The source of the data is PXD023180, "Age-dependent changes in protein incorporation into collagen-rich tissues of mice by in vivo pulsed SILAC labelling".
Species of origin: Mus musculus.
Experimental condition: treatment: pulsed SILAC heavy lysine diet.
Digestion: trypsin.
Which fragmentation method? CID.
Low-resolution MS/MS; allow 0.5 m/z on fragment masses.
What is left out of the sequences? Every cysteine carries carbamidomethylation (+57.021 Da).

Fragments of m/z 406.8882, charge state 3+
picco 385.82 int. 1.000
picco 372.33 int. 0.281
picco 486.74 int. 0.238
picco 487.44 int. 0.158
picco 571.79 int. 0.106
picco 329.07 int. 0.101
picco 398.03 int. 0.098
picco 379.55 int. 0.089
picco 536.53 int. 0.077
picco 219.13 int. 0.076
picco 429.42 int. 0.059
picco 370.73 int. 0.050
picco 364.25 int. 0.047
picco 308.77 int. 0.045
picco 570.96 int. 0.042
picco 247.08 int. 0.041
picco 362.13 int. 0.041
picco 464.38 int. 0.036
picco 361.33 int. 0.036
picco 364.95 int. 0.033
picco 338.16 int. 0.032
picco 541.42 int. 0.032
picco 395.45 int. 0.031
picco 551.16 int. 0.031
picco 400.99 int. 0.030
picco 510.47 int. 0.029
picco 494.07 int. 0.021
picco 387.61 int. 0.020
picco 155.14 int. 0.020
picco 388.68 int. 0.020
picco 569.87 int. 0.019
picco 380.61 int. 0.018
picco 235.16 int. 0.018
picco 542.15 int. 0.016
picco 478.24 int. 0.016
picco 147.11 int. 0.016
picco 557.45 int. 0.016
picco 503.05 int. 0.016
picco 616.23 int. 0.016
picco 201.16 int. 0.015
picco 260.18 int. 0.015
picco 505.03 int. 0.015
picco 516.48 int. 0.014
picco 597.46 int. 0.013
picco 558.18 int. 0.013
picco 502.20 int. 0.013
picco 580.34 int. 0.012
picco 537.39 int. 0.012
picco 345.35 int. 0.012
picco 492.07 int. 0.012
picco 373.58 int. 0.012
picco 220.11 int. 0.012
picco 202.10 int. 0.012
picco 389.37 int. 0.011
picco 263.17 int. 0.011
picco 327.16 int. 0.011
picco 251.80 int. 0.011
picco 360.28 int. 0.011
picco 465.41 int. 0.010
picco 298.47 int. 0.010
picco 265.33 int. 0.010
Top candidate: M(ox)VDLQNNKIK, probability 99%
Elemental formula: C51H91N15O17S
Error: -0.8 ppm
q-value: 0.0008
Observed mass: 1217.643 Da
Order taken from the database: M1-V2, L4-Q5, N6-K10
Labelled peaks: y8 2+ at 486.74, a2 at 219.13, y7 2+ at 429.42, y5 2+ at 308.77, b2 at 247.08, b3 at 362.13